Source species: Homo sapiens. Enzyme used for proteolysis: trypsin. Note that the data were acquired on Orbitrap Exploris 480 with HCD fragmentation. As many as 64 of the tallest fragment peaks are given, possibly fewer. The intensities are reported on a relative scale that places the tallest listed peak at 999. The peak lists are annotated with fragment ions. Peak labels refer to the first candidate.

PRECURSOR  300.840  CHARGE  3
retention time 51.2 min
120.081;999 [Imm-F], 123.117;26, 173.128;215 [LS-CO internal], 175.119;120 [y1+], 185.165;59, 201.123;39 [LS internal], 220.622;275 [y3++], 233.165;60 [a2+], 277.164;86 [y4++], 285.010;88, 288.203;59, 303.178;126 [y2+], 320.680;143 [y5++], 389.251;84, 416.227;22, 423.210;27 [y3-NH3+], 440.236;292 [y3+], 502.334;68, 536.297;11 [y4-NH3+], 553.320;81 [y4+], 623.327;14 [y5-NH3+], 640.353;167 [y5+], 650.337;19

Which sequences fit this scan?
FLSLHQR [confident]

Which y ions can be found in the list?
y1, y2, y3, y4 and y5.

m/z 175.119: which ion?
That peak, m/z 175.119, is y1+: the last residue (R), charge 1+.